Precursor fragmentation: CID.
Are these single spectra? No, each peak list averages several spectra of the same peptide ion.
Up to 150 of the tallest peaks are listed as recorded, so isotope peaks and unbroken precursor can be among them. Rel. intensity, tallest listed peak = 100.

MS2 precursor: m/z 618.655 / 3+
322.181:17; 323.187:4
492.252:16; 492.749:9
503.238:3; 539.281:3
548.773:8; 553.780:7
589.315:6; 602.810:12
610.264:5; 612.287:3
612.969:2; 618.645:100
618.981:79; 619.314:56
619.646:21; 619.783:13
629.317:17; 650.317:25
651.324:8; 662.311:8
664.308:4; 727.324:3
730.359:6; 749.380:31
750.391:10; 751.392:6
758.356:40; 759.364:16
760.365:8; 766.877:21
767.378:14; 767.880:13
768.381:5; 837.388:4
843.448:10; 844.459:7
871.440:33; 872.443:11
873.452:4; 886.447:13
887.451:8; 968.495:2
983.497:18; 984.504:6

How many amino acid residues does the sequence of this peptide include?
Residue count: 15.

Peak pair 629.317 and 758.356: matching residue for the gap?
It works out to 129.039, which fits glutamate (E) (residue mass 129.043).

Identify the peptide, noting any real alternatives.
RLETEEIPHVVNDFR
Estimated confidence: secure, 99%

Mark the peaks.
618.645 -> precursor 3+; 618.981 -> precursor 3+ isotope; 619.314 -> precursor 3+ 2nd isotope; 758.356 -> b6; 871.440 -> b7; 749.380 -> y6; 650.317 -> y5; 766.877 -> b13 2+; 619.646 -> precursor 3+ 3rd isotope; 983.497 -> y8; 629.317 -> b5; 322.181 -> y2; 759.364 -> b6 isotope; 492.252 -> y8 2+; 767.378 -> b13 2+ isotope; 886.447 -> y7; 767.880 -> b13 2+ 2nd isotope; 602.810 -> b10 2+; 872.443 -> b7 isotope; 843.448 -> a7; 750.391 -> y6 isotope; 492.749 -> y8 2+ isotope; 760.365 -> b6 2nd isotope; 662.311 -> internal-PHVVND; 887.451 -> y7 isotope; 651.324 -> y5 isotope; 844.459 -> a7 isotope; 730.359 -> a6; 984.504 -> y8 isotope; 751.392 -> y6 2nd isotope; 768.381 -> b13 2+ 3rd isotope; 323.187 -> y2 isotope; 873.452 -> b7 2nd isotope; 612.287 -> b5-NH3; 612.969 -> precursor-NH3 3+; 968.495 -> b8

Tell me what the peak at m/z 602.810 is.
The signal at m/z 602.810 corresponds to b10 2+, namely the first 10 residues (RLETEEIPHV), charge 2+.

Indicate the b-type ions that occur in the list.
b5, b6, b7, b8, b10 and b13.